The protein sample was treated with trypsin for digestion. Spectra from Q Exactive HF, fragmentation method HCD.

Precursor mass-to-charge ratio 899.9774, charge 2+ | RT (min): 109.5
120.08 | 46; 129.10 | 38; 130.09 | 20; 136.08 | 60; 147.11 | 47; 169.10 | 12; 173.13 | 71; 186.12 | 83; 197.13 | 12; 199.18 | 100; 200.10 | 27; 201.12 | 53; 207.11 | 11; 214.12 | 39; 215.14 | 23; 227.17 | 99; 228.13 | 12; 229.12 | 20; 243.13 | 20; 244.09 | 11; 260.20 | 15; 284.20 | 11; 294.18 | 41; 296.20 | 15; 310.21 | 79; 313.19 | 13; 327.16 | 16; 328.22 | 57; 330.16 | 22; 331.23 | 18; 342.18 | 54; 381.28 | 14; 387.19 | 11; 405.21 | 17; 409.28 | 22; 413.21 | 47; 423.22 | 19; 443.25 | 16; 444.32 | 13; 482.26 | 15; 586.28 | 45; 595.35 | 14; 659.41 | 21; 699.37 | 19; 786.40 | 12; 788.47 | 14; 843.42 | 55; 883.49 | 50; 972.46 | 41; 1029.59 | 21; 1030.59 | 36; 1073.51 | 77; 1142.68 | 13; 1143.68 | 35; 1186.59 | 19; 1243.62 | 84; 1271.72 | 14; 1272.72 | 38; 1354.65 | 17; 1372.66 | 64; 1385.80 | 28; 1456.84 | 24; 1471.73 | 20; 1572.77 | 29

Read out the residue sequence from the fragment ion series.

The 2+ precursor at m/z 899.9774 corresponds to a neutral mass of 1797.940 Da.

Stepping through the y ions from the C-terminus, beginning from water plus a proton (19.018):
y1 147.11: +128.09 = K
y2 294.18: +147.07 = F
y3 423.22: +129.04 = E
y4 586.28: +163.06 = Y
y5 699.37: +113.09 = L/I
y6 786.40: +87.03 = S
y7 843.42: +57.02 = G
y8 972.46: +129.04 = E
y9 1073.51: +101.05 = T
y10 1186.59: +113.08 = L/I
y11 1243.62: +57.03 = G
y12 1372.66: +129.04 = E
y13 1471.73: +99.07 = V
y14 1572.77: +101.04 = T
The whole peptide (MH+) lies 226.18 above the last y ion, matching possibly L/I + L/I

b series, reading in from the N-terminus, initial value a proton (1.007):
b2 227.17: +226.16 = possibly L/I + L/I
b3 328.22: +101.05 = T

So far the sequence reads [226.16]TVEGLTEGSLYEFK, with masses in place of the unread parts. I and L are not distinguished.

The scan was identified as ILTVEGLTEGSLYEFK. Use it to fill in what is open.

- IL: calculated 226.168, observed 226.16
Peptide mass: 1797.940 Da (calculated).

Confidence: almost certain, 99%
Matched peaks:
120.08 → imm. F
129.10 → y1-18
130.09 → y1-17
136.08 → imm. Y
147.11 → y1
173.13 → TV-28 internal
197.13 → LT-18 internal
199.18 → a2
201.12 → TV internal
215.14 → LT internal
227.17 → b2
229.12 → VE internal
294.18 → y2
310.21 → b3-18
328.22 → b3
330.16 → TVE internal
387.19 → TVEG internal
405.21 → y3-18
409.28 → b4-18
423.22 → y3
443.25 → LTVE internal
586.28 → y4
595.35 → b6-18
699.37 → y5
786.40 → y6
843.42 → y7
972.46 → y8
1073.51 → y9
1186.59 → y10
1243.62 → y11
1354.65 → y12-18
1372.66 → y12
1471.73 → y13
1572.77 → y14
Another precursor seems to contribute: NVQALEIELQSQLALK, 2+, precursor 899.01. Ions: b2 214.12, y2 260.20, y3 331.23, b3 342.18, b4 413.21, y4 444.32, y6 659.41, y9 1029.59, y10 1142.68, y11 1271.72